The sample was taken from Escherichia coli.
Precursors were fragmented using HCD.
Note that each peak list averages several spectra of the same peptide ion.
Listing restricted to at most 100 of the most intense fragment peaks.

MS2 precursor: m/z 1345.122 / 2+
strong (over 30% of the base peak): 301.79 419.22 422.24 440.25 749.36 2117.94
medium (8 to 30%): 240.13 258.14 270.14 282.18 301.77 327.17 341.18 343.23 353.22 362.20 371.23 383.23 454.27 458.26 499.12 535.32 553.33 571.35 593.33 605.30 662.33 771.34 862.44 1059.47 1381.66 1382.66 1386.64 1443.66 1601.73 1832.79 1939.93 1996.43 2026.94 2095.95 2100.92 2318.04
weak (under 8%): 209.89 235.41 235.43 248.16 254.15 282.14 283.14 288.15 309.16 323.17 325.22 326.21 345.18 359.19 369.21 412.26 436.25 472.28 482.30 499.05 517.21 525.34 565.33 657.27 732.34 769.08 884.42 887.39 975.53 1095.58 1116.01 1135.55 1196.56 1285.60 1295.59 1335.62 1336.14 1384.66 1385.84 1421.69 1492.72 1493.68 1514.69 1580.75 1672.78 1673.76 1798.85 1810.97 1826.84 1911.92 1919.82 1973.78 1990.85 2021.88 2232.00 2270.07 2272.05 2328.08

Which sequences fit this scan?
VASISLPTSC[+57.0215]ASAGTQC[+79.9663]LISGWGNTK (confidence 0.99)

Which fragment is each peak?
240.13 (b3-H2O) | 248.16 (y2) | 258.14 (b3) | 270.14 (int(SIS-H2O)) | 288.15 (int(SIS)) | 343.23 (a4) | 345.18 (y3-NH3) | 353.22 (b4-H2O) | 359.19 (int(ASIS)) | 362.20 (y3) | 371.23 (b4) | 419.22 (y4) | 440.25 (b5-H2O) | 458.26 (b5) | 517.21 (int(PTSC[+57.0215]A)) | 553.33 (b6-H2O) | 571.35 (b6) | 605.30 (y5) | 662.33 (y6) | 749.36 (y7) | 862.44 (y8) | 975.53 (y9) | 1295.59 (y25 2+) | 2232.00 (y21)

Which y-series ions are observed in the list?
y2, y3, y4, y5, y6, y7, y8, y9, y21 and y25.